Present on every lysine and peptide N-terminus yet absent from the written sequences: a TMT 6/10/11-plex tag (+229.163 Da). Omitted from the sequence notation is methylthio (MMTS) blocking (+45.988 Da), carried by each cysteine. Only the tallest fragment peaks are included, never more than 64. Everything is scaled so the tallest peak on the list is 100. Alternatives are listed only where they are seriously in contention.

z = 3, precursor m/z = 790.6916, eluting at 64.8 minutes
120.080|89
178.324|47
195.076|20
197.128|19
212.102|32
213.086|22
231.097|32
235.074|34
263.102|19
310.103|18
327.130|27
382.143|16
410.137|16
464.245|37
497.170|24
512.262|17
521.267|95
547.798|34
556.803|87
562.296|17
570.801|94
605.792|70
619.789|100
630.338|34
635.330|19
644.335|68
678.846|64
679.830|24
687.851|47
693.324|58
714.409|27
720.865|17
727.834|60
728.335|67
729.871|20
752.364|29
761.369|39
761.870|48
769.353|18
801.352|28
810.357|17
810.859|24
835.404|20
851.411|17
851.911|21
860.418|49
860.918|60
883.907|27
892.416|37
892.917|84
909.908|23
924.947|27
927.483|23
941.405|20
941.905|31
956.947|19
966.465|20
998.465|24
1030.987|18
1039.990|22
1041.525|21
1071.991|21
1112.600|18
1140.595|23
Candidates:
#1 RAGAEGS[Phospho]SNVFSM[Oxidation]FDQTQI 55%
#2 RAGAEGSS[Phospho]NVFSM[Oxidation]FDQTQI 45%
The site of the modification is ambiguous.
From protein: Myosin regulatory light chain 11 (Myl11, P97457); Precursor neutral mass: 2369.053 Da
Assigned peaks (first sequence): b10²⁺ at 619.789, b9-H3PO4²⁺ at 521.267, b10-H3PO4²⁺ at 570.801, imm(F) at 120.080, b11-H3PO4²⁺ at 644.335, b12-H2O²⁺+i at 728.335, b12-H2O²⁺ at 727.834, b11²⁺ at 693.324, b13-H3PO4²⁺+i at 761.870, b12-H3PO4²⁺ at 687.851, b13-H3PO4²⁺ at 761.369, b8-H3PO4²⁺ at 464.245, b15-H3PO4²⁺ at 892.416, int SM[Oxidation] at 235.074, b15²⁺+i at 941.905, b13-H2O²⁺ at 801.352, b5 at 714.409, b13²⁺+i at 810.859, int SM[Oxidation]FD at 497.170, b8-H3PO4 at 927.483, b10-H3PO4 at 1140.595, b9-H3PO4 at 1041.525, b15²⁺ at 941.405, int FD at 263.102, b13²⁺ at 810.357, int FSM[Oxidation] at 382.143, int M[Oxidation]FD at 410.137

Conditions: Sample organism: Mus musculus. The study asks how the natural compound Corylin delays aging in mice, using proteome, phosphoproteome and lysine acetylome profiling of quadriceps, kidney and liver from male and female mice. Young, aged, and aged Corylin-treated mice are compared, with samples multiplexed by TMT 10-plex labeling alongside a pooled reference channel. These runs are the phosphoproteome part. Conditions of this sample: strain: C57BL/6J; material: quadriceps muscle; extract: TiO2 phosphopeptide enrichment (acetyl-lysine flow-through); sex: female; mixed groups: young, aged, aged + Corylin, pooled reference. The protease here was trypsin. MS used: Orbitrap Fusion Lumos.